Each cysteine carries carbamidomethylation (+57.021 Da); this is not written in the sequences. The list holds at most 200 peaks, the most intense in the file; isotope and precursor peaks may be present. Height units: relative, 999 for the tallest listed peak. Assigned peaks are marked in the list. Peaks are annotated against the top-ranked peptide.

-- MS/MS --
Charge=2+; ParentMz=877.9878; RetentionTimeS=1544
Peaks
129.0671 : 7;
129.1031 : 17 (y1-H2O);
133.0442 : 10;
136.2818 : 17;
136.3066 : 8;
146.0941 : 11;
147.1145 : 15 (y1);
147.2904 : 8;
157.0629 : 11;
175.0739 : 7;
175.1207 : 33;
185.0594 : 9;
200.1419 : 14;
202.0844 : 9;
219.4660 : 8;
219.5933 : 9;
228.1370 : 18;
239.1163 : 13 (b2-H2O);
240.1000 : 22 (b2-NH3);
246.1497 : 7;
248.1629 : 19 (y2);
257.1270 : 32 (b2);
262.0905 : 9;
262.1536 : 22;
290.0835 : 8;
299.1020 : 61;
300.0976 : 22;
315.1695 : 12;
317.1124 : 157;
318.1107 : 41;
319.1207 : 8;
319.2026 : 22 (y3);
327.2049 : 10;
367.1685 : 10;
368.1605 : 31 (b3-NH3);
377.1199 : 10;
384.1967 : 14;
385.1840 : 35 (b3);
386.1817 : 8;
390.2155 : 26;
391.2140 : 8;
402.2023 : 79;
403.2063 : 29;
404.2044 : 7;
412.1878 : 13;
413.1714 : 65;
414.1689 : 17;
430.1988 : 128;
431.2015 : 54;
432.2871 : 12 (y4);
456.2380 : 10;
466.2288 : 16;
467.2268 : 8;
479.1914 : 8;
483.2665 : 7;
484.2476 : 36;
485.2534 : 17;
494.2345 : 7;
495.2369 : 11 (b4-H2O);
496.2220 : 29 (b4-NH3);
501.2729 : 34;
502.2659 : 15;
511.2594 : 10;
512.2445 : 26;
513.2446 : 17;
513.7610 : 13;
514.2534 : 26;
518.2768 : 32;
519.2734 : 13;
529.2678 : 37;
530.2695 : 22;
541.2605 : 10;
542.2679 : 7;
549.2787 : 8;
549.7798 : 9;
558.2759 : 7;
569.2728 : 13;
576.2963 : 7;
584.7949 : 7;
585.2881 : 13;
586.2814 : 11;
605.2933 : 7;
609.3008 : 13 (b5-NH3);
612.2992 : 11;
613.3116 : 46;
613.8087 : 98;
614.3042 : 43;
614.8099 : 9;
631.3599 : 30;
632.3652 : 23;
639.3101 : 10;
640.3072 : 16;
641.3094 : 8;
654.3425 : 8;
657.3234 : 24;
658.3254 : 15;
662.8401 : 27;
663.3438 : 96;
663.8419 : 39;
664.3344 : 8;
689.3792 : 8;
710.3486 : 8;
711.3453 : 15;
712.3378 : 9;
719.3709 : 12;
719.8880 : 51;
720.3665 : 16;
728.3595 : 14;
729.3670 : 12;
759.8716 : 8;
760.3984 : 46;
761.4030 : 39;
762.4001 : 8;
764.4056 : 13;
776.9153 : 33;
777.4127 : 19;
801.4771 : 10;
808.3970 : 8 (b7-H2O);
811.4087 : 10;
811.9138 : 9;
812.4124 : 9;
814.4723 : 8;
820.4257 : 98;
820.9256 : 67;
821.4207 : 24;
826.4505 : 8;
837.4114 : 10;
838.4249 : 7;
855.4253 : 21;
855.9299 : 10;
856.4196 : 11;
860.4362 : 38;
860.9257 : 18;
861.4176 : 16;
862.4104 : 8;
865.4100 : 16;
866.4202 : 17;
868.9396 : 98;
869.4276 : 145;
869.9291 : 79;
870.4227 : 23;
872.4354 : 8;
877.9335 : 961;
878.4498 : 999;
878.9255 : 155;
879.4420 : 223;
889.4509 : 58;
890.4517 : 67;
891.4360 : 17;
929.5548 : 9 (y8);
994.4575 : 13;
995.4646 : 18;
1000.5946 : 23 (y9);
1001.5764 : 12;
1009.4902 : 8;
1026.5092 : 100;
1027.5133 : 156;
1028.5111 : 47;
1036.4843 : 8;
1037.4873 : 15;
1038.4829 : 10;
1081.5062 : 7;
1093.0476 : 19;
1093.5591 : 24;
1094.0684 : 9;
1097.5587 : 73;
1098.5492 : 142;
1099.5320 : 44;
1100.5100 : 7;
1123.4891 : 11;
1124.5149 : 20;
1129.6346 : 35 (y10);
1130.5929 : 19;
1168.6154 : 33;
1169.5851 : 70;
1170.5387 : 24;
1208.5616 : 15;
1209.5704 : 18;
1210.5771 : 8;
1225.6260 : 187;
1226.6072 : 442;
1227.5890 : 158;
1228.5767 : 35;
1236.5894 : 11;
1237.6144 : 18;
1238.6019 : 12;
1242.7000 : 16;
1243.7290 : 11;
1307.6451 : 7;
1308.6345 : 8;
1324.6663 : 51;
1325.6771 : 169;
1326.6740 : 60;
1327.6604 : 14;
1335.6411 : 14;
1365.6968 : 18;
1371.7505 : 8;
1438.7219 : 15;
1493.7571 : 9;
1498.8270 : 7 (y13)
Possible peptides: {"QQQQIEAQQQLLATK": 0.90}
Modified residues: none
Mass error: +16.4 ppm
Intensity explained: 4%
Bonds covered: 9 of 14
Protein: Apoptosis-stimulating of p53 protein 2 (TP53BP2, Q13625)
Taxon: Homo sapiens
Order not fixed by the main ion series: Q4-I5, Q8-L11

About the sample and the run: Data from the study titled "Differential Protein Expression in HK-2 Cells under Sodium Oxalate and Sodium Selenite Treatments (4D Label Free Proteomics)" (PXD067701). Sample species: Homo sapiens. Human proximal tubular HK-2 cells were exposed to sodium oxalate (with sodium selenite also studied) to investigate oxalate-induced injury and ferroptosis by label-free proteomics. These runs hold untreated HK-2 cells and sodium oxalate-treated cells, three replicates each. Recorded for this sample: strain: HK-2; material: cells; treatment: sodium oxalate. Proteolytic enzyme: trypsin. Spectra were acquired by HCD fragmentation; the instrument was Q Exactive.